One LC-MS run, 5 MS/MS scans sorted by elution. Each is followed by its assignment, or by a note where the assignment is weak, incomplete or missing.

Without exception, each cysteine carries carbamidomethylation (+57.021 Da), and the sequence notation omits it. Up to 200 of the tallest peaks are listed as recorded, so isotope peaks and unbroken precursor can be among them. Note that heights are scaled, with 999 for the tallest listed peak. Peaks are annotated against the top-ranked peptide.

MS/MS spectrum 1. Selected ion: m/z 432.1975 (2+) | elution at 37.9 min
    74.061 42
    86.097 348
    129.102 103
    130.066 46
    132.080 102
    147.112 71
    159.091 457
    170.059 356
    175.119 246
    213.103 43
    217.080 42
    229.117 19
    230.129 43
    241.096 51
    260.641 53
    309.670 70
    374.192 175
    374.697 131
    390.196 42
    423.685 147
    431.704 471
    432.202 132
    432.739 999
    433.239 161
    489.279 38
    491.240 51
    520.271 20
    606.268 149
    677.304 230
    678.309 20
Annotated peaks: [(147.112, "y(1) +K"), (390.196, "y(4) +GGE"), (491.240, "y(5) +T"), (606.268, "y(6) +D"), (677.304, "y(7) +A"), (129.102, "y(1)-H2O"), (230.129, "a(2)"), (423.685, "parent-NH3^2"), (217.080, "internal DT"), (74.061, "immonium T"), (159.091, "immonium W"), (678.309, "y(7) iso1")]
Best match: WADTGGEK 99%
Formula: C37H54N10O14 | Share of listed intensity explained: 29% | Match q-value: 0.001 | Source protein: Biosynthetic arginine decarboxylase (speA, Q88QC7) | Organism: Pseudomonas putida

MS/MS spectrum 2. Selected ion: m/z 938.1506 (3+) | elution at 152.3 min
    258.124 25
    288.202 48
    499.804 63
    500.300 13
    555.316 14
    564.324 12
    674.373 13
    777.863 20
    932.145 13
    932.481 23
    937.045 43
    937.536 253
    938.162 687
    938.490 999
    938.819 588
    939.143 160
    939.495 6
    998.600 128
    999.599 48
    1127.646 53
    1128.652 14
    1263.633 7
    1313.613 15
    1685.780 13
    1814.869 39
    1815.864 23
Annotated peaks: [(288.202, "y(2) +LR"), (998.600, "y(9)"), (499.804, "y(9)^2"), (1127.646, "y(10) +E"), (564.324, "y(10)^2"), (258.124, "b(2) +AW"), (1313.613, "b(12)"), (1814.869, "b(17)"), (777.863, "b(15)-H2O^2"), (932.145, "parent-H2O^3"), (932.481, "parent-H2O^3 iso1"), (999.599, "y(9) iso1"), (1128.652, "y(10) iso1"), (1815.864, "b(17) iso1")]
Best match: AWVEGERADEGLTTGIEPVKTVGELR 60% or anything else 40%

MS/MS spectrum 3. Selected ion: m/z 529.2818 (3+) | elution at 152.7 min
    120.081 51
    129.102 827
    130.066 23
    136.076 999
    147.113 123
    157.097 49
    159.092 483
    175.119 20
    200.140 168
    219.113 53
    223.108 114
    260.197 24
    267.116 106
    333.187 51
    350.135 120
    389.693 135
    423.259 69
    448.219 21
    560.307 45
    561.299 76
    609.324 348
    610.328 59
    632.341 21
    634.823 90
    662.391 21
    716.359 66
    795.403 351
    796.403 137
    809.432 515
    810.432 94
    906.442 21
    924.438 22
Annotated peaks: [(147.113, "y(1) +K"), (260.197, "y(2) +I"), (423.259, "y(3) +Y"), (609.324, "y(5) +GE"), (795.403, "y(6) +W"), (924.438, "y(7) +E"), (200.140, "b(2) +AK"), (662.391, "b(6)"), (129.102, "y(1)-H2O"), (389.693, "y(6)-NH3^2"), (906.442, "y(7)-H2O"), (350.135, "internal GEY"), (136.076, "immonium Y"), (159.092, "immonium W"), (610.328, "y(5) iso1"), (796.403, "y(6) iso1")]
Best match: AKIVSYEWGEYIK 85% or AKIVSYEWGEYLK 10%
Formula: C76H112N16O21 | Share of listed intensity explained: 74% | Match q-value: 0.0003 | Source protein: Dipeptide ABC transporter-periplasmic binding protein (dppA-III, Q88PG5) | Organism: Pseudomonas putida

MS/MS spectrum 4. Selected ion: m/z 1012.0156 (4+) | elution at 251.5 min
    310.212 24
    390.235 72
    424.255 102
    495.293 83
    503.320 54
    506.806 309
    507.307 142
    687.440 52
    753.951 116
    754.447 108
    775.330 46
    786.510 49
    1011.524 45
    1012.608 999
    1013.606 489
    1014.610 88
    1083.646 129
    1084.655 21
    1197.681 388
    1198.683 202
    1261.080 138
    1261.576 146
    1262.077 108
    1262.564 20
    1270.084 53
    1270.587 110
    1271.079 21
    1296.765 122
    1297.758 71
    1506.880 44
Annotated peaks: [(390.235, "y(4)"), (503.320, "y(5) +L"), (687.440, "y(7) +AI"), (786.510, "y(8) +V"), (506.806, "y(10)^2 +PE"), (1083.646, "y(11) +A"), (1197.681, "y(12) +N"), (1296.765, "y(13) +V"), (1506.880, "y(15) +PI"), (753.951, "y(15)^2"), (775.330, "b(7)"), (1270.084, "b(25)^2"), (1261.080, "b(25)-H2O^2"), (310.212, "internal PIV"), (424.255, "internal PIVN"), (495.293, "internal PIVNA"), (507.307, "y(10)^2 iso1"), (754.447, "y(15)^2 iso1"), (1084.655, "y(11) iso1"), (1198.683, "y(12) iso1"), (1261.576, "b(25)-H2O^2 iso1"), (1262.077, "b(25)-H2O^2 iso2"), (1270.587, "b(25)^2 iso1"), (1271.079, "b(25)^2 iso2"), (1297.758, "y(13) iso1")]
Best match: LSADEMQGACFTISSLGHIGGTGFTPIVNAPEVAILGVSK 90%
Formula: C178H286N46O57S2 | Share of listed intensity explained: 62% | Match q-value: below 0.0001 | Source protein: Acetyltransferase component of pyruvate dehydrogenase complex (aceF, Q88QZ6) | Organism: Pseudomonas putida

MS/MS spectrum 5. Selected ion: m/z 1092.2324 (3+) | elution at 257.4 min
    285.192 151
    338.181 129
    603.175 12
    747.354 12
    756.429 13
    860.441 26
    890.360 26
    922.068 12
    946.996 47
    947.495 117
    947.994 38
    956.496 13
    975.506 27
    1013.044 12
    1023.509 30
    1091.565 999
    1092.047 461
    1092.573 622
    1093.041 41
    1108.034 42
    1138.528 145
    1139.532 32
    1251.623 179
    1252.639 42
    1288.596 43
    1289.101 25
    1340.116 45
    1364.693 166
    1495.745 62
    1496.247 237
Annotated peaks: [(747.354, "y(7)"), (860.441, "y(8) +I"), (1023.509, "y(9) +Y"), (1138.528, "y(10) +D"), (1251.623, "y(11) +L"), (1364.693, "y(12) +I"), (1495.745, "y(27)^2"), (285.192, "b(3) +GKV"), (946.996, "b(18)-H2O^2"), (947.495, "b(18)-NH3^2"), (947.994, "b(18)-NH3^2 iso1"), (1139.532, "y(10) iso1")]
Best match: GKVPVLETEHGFLSETSVILDYIEQTQGGK 60% or anything else 40%

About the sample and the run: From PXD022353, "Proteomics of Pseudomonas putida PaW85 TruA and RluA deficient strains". Material from Pseudomonas putida KT2440 was analysed. The proteins had been digested by trypsin. Mass spectrometer used: LTQ Orbitrap XL.